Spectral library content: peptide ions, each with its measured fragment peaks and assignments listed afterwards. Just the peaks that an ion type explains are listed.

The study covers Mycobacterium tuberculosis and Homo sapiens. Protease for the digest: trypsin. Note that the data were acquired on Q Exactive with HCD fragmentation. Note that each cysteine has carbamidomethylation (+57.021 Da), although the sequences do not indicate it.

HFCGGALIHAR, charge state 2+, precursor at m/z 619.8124
110.071;100 immonium H
120.081;10 immonium F
175.118;9 y1
209.103;4 int. HA
246.155;4 y2
251.149;2 int. IH
257.139;53 a2
275.080;3 int. CGG
285.134;38 b2
299.171;2 int. GGAL
308.105;1 int. FC
346.117;4 int. CGGA
366.187;10 y3-17
383.214;7 y3
427.156;2 b3-18
477.749;2 y9^2
479.269;2 y4-17
496.299;4 y4
592.355;1 y5-17
609.380;3 y5
610.807;2 parent-18^2
630.243;2 b6
680.421;2 y6
737.440;5 y7
743.325;2 b7
777.436;3 y8-17
794.460;27 y8
828.412;1 a8
856.410;4 b8
937.465;7 y9-17
954.491;64 y9
1084.533;3 y10-17
1101.559;39 y10
Estimated confidence: confident

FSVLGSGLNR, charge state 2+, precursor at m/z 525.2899
120.081;100 immonium F
175.119;13 y1
200.139;19 int. LN-28
207.112;15 a2
217.097;16 b2-18
228.134;14 int. LN
235.107;13 b2
272.135;7 y2-17
316.165;17 b3-18
459.268;6 y4
546.297;9 y5
585.306;3 y6-18
586.293;6 y6-17
603.319;56 y6
699.379;4 y7-17
716.403;41 y7
815.471;12 y8
902.502;9 y9
Estimated confidence: confident